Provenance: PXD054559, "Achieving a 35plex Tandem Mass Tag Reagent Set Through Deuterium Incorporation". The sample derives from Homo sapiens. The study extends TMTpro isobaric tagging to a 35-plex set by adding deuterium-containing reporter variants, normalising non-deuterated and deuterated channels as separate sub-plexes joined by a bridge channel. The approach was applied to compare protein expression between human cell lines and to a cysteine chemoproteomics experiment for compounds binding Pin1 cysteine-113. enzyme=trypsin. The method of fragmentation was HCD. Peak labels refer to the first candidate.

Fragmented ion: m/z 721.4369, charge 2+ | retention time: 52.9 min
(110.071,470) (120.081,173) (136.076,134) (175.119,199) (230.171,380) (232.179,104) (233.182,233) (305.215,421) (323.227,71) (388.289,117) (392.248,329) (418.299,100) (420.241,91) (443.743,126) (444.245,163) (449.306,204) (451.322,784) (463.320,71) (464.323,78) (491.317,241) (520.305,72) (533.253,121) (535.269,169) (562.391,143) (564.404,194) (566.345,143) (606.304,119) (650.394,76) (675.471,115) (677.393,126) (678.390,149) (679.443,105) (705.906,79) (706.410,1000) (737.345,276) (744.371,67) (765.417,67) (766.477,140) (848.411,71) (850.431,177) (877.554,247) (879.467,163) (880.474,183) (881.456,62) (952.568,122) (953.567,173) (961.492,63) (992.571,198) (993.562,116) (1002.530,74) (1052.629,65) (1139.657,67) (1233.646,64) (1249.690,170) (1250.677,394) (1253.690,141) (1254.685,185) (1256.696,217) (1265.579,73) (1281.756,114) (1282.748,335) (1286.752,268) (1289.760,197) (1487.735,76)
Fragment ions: {"451.322": "y1", "564.404": "y2", "392.248": "b1", "491.317": "b2", "677.393": "b3", "463.320": "a2", "305.215": "whole tag"}
Suggested sequence: (+304.21)-SVWSNLK(+304.21) [moderate]; else (+304.21)-SQSRDLK(+304.21) [very weak]
The fragments do not clearly separate these candidates.